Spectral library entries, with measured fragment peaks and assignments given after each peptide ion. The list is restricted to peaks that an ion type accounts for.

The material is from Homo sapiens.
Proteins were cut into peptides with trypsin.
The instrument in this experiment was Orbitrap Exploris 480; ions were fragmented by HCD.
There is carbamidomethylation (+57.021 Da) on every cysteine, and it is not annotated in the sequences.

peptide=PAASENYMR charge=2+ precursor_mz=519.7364
mz 136.0757 intensity 92 (immonium Y)
mz 141.1021 intensity 729 (a2)
mz 159.0746 intensity 63 (internal AS)
mz 169.0968 intensity 698 (b2)
mz 175.1186 intensity 263 (y1)
mz 212.1363 intensity 61 (a3)
mz 240.1353 intensity 134 (b3)
mz 583.2675 intensity 152 (y4)
mz 712.3040 intensity 141 (y5)
mz 799.3404 intensity 457 (y6)
mz 852.3610 intensity 109 (y7-H2O)
mz 870.3761 intensity 898 (y7)
mz 941.4136 intensity 999 (y8)
Probability: 99%

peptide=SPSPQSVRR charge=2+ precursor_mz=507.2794
mz 157.0969 intensity 665 (a2)
mz 175.1189 intensity 901 (y1)
mz 185.0919 intensity 716 (b2)
mz 226.1188 intensity 114 (internal PQ)
mz 254.1138 intensity 130 (b3-H2O)
mz 272.1238 intensity 202 (b3)
mz 363.2058 intensity 500 (y6-NH3²⁺)
mz 371.7192 intensity 999 (y6²⁺)
mz 406.2303 intensity 134 (y7-H2O²⁺)
mz 406.7240 intensity 149 (y7-NH3²⁺)
mz 415.2362 intensity 395 (y7²⁺)
mz 455.2509 intensity 137 (y8-NH3²⁺)
mz 463.7611 intensity 515 (y8²⁺)
mz 498.2731 intensity 360 (p-H2O²⁺)
mz 498.7660 intensity 437 (p-NH3²⁺)
mz 499.2713 intensity 519 (p-NH3²⁺ iso1)
mz 500.2904 intensity 132 (y4-NH3)
mz 517.3187 intensity 90 (y4)
mz 568.3200 intensity 111 (internal PQSVR)
mz 628.3550 intensity 112 (y5-NH3)
mz 725.4052 intensity 525 (y6-NH3)
mz 742.4307 intensity 334 (y6)
mz 811.4483 intensity 99 (y7-H2O)
mz 812.4379 intensity 340 (y7-NH3)
mz 829.4634 intensity 256 (y7)
mz 839.4321 intensity 250 (b8)
Probability: 98%

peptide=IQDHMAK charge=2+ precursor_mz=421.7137
mz 129.1022 intensity 899 (y1-H2O)
mz 130.0862 intensity 448 (y1-NH3)
mz 147.1129 intensity 594 (y1)
mz 200.1398 intensity 96 (y2-H2O)
mz 218.1499 intensity 313 (y2)
mz 225.0980 intensity 147 (internal DH-CO)
mz 225.1238 intensity 183 (b2-NH3)
mz 241.1122 intensity 84 (internal HM-CO)
mz 242.1499 intensity 184 (b2)
mz 244.0924 intensity 87 (internal QD)
mz 253.0927 intensity 612 (internal DH)
mz 269.1073 intensity 246 (internal HM)
mz 340.1459 intensity 84 (b3-NH3)
mz 349.1896 intensity 507 (y3)
mz 356.1654 intensity 295 (y6-H2O²⁺)
mz 356.6593 intensity 495 (y6-NH3²⁺)
mz 365.1739 intensity 86 (y6²⁺)
mz 381.1503 intensity 283 (internal QDH)
mz 384.1340 intensity 572 (internal DHM)
mz 455.1710 intensity 275 (internal DHMA)
mz 486.2485 intensity 738 (y4)
mz 494.2417 intensity 118 (b4)
mz 512.1907 intensity 184 (internal QDHM)
mz 601.2751 intensity 999 (y5)
mz 625.2786 intensity 122 (b5)
mz 711.3208 intensity 437 (y6-H2O)
mz 712.3100 intensity 859 (y6-NH3)
mz 729.3355 intensity 889 (y6)
Probability: 99%

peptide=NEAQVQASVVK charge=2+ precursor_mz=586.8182
mz 129.1021 intensity 999 (y1-H2O)
mz 130.0860 intensity 247 (y1-NH3)
mz 147.1127 intensity 498 (y1)
mz 159.0766 intensity 91 (internal AS)
mz 200.1025 intensity 222 (internal AQ)
mz 216.0978 intensity 745 (a2)
mz 226.0816 intensity 292 (b2-H2O)
mz 227.0656 intensity 97 (b2-NH3)
mz 228.1338 intensity 90 (internal QV)
mz 240.1337 intensity 110 (internal ASV-H2O)
mz 244.0924 intensity 985 (b2)
mz 246.1812 intensity 157 (y2)
mz 258.1444 intensity 110 (internal ASV)
mz 298.1033 intensity 134 (b3-NH3)
mz 299.1718 intensity 107 (internal AQV)
mz 315.1292 intensity 391 (b3)
mz 386.2019 intensity 85 (internal VQAS)
mz 432.2803 intensity 207 (y4)
mz 443.1894 intensity 120 (b4)
mz 503.3181 intensity 323 (y5)
mz 614.3503 intensity 161 (y6-NH3)
mz 631.3771 intensity 524 (y6)
mz 730.4464 intensity 587 (y7)
mz 841.4789 intensity 223 (y8-NH3)
mz 858.5071 intensity 358 (y8)
mz 929.5411 intensity 689 (y9)
Probability: 99%